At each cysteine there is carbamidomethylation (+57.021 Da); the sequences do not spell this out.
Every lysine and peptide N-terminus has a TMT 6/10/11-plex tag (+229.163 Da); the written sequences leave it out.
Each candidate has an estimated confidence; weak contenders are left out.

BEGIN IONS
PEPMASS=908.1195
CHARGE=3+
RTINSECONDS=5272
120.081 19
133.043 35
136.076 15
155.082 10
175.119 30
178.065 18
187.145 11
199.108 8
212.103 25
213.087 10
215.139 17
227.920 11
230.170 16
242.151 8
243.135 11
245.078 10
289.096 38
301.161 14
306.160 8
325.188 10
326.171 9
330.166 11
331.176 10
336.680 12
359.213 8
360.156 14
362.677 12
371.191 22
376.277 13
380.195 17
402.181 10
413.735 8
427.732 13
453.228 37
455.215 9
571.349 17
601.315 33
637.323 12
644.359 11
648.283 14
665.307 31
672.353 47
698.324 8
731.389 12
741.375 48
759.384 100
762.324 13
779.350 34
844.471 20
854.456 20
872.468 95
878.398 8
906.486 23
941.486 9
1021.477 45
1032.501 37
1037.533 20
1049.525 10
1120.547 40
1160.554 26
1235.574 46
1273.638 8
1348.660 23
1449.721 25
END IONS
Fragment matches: 175.12 is y1; 306.16 is y2; 453.23 is y3; 665.31 is y5; 779.35 is y6; 1021.48 is y8; 1120.55 is y9; 1235.57 is y10; 1348.66 is y11; 359.21 is b1; 601.32 is b3; 672.35 is b4; 759.38 is b5; 872.47 is b6; 1032.50 is b7; 1160.55 is b8; 1273.64 is b9; 648.28 is y5-NH3; 762.32 is y6-NH3; 741.38 is b5-H2O; 854.46 is b6-H2O; 644.36 is a4; 731.39 is a5; 844.47 is a6; 187.15 is int LT-CO; 212.10 is int NP; 213.09 is int PD; 215.14 is int LT; 242.15 is int QL; 243.14 is int LE; 289.10 is int CQ; 330.17 is int TLD; 360.16 is int PDF; 402.18 is int ICQ; 120.08 is Imm-F; 133.04 is Imm-C(cam); 230.17 is intact tag
Shortlist:
* ENQASICQLTLDVLENPDFMR (prob. 0.99)
Error: +2.3 ppm
Matched intensity: 74%
Bonds covered: 17 of 20
Protein match: Ankyrin repeat and LEM domain-containing protein 2 (ANKLE2, Q86XL3)
Residues: 361-381
Order not fixed by the main ion series: N2-Q3, L14-E15, P17-D18

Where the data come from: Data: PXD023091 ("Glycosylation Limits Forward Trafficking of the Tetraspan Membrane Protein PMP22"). The sample was prepared from Homo sapiens. Experimental condition: strain: HEK293; material: cell lysate; treatment: anti-myc co-immunoprecipitation (PMP22 bait); extract: anti-myc immunoprecipitate; method: TMT 6-plex, MudPIT LC-MS/MS. Digestion protease: trypsin. Dissociation method: HCD.